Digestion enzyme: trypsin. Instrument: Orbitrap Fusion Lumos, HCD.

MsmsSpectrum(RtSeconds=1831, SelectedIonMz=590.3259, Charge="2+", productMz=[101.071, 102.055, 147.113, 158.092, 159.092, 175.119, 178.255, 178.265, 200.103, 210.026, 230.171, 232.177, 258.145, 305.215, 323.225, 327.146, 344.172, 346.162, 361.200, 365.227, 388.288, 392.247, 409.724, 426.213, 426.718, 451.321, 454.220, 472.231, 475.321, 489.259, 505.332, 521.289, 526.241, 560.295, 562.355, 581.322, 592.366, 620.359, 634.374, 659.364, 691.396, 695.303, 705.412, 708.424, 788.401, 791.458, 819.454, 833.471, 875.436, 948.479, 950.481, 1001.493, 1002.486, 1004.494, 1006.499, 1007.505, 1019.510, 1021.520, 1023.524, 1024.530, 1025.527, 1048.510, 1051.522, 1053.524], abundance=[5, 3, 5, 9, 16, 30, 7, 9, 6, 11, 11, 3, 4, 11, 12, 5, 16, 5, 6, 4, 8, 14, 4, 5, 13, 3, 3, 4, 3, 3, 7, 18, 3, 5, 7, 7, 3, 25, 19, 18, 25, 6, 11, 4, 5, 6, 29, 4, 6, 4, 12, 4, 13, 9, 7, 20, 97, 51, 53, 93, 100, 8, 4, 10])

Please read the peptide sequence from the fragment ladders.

Given a precursor m/z of 590.3259 and a charge of 2+, the neutral mass equals 1178.637 Da.

The y ions, taken from the C-terminus, build up from water plus a proton (19.018):
y1 175.119: +156.101 = R
y2 361.200: +186.081 = W
y3 489.259: +128.059 = Q
y4 560.295: +71.036 = A
y5 659.364: +99.069 = V
y6 788.401: +129.037 = E
Spacing between the final y ion and MH+: 391.24 = S with the terminal +304.21

b ions, from the N-terminus, starting at a proton (1.007):
b1 392.247: +391.240 = S with the terminal +304.21
b2 521.289: +129.042 = E
b3 620.359: +99.070 = V
b4 691.396: +71.037 = A
b5 819.454: +128.058 = Q
Subtracting water and the last b ion from MH+: 342.18 = perhaps R + W (order unknown)

The spectrum matches [+304.2071]-SEVAQWR, whose calculated mass is 1178.637 Da.

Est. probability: 99%
Annotated peaks: [(101.071, "Q immonium"), (102.055, "E immonium"), (158.092, "y1-NH3"), (159.092, "W immonium"), (175.119, "y1"), (305.215, "cleaved tag"), (344.172, "y2-NH3"), (361.200, "y2"), (392.247, "b1"), (472.231, "y3-NH3"), (489.259, "y3"), (521.289, "b2"), (560.295, "y4"), (581.322, "p-H2O^2"), (592.366, "a3"), (620.359, "b3"), (659.364, "y5"), (691.396, "b4"), (788.401, "y6"), (791.458, "a5"), (819.454, "b5")]